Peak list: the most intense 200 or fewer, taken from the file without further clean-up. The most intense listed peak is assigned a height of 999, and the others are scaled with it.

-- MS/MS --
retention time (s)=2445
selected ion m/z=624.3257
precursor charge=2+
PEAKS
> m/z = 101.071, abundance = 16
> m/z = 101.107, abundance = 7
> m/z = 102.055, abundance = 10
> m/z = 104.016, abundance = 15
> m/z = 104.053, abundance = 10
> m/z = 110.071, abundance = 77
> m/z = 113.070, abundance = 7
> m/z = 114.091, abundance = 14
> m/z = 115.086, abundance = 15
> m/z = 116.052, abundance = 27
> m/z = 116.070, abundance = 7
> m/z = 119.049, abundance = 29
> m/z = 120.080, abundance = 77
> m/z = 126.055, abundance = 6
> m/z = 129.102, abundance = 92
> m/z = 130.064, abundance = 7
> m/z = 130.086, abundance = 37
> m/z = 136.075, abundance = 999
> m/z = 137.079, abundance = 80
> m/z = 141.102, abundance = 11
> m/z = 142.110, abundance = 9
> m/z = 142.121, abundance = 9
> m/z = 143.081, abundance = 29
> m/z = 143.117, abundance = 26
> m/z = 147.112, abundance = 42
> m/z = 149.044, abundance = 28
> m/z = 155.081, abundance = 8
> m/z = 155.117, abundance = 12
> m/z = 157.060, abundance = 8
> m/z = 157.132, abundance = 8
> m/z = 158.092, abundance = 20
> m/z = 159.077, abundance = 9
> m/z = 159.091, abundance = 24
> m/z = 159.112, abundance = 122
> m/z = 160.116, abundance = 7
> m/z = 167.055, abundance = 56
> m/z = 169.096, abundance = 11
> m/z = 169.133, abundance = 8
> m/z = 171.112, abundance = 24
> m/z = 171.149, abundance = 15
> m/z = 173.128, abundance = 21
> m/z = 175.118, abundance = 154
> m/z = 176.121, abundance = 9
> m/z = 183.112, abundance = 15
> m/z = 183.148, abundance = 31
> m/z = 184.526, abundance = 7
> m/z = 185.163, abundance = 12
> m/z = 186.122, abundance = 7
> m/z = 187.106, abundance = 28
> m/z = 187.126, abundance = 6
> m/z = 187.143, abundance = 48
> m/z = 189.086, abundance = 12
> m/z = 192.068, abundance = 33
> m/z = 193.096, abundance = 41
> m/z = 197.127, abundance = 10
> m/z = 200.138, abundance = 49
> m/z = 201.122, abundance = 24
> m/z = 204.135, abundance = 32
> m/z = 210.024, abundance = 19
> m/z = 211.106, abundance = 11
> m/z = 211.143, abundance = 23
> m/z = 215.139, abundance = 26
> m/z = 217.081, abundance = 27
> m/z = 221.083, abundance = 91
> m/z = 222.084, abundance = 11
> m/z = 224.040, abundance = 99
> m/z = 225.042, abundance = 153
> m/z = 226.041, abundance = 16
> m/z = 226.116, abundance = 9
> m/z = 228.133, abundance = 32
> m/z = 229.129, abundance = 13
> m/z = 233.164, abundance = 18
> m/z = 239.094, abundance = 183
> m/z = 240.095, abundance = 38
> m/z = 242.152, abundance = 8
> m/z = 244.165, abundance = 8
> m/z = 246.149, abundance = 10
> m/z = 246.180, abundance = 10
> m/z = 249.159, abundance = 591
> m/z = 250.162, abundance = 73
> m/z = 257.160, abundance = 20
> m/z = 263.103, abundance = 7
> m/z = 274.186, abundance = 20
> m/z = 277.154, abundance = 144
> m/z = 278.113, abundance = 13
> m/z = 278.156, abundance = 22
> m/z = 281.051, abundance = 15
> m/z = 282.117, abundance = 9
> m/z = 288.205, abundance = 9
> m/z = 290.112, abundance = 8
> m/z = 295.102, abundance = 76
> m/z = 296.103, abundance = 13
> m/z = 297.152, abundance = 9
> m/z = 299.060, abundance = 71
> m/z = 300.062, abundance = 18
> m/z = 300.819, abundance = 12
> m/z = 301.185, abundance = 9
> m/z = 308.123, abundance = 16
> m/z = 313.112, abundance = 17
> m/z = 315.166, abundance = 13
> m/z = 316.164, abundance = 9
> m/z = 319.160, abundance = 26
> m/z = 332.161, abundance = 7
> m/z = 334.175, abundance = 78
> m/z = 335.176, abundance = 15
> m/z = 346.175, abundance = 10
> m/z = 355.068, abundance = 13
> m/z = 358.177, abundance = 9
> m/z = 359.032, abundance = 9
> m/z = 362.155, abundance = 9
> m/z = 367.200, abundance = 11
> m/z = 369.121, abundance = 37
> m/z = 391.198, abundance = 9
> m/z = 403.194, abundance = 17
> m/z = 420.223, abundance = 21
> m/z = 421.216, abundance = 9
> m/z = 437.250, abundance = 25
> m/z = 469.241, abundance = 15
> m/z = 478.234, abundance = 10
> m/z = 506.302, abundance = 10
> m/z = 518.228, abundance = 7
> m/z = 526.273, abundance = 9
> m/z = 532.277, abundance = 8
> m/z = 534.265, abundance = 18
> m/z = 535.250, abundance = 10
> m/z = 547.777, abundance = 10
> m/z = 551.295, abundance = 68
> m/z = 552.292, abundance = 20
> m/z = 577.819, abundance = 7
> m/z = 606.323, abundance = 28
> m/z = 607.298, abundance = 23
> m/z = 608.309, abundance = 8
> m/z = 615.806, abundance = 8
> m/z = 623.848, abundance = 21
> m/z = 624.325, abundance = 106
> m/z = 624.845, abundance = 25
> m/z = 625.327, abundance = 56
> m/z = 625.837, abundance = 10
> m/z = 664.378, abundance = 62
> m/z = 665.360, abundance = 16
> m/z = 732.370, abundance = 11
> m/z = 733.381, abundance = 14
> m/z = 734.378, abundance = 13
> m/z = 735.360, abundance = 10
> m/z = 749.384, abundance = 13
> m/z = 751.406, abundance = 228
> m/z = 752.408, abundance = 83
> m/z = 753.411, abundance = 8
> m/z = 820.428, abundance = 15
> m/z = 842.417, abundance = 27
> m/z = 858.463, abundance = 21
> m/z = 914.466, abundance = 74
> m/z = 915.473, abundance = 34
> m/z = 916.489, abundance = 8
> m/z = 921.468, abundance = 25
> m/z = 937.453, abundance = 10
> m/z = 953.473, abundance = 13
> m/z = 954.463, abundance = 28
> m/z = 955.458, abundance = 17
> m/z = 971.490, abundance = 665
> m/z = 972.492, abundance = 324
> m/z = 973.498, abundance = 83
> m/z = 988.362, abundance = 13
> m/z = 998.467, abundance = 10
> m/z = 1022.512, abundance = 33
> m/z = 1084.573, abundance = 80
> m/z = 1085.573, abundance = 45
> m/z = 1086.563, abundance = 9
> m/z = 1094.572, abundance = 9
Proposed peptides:
  YLGYSLNYVR, probability 99%
Mass error: +1.8 ppm
Matched intensity: 61%
Bonds covered: 9 of 9
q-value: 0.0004
Order taken from the database: none
Ion assignments:
136.075,immonium Y
137.079,immonium Y 13C
143.117,internal LG-CO
158.092,y1-NH3
171.112,internal LG
173.128,internal SL-CO
175.118,y1
176.121,y1 13C
183.112,internal SL-H2O
200.138,internal LN-CO
201.122,internal SL
228.133,internal LN
249.159,a2
250.162,a2 13C
257.160,y2-NH3
274.186,y2
277.154,b2
278.113,internal NY
278.156,b2 13C
290.112,internal GYS-H2O
297.152,internal SLN-H2O
308.123,internal GYS
315.166,internal SLN
316.164,b3-H2O
334.175,b3
335.176,b3 13C
367.200,y6-H2O++
391.198,internal LNY
420.223,y3-NH3
437.250,y3
534.265,y4-NH3
551.295,y4
615.806,parent-NH3++
624.325,parent++
664.378,y5
751.406,y6
752.408,y6 13C
753.411,y6 13C2
914.466,y7
915.473,y7 13C
953.473,y8-H2O
954.463,y8-NH3
955.458,y8-NH3 13C
971.490,y8
972.492,y8 13C
973.498,y8 13C2
1084.573,y9
1085.573,y9 13C

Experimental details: Peptides were generated by digestion with trypsin. The spectra were recorded on Q Exactive HF.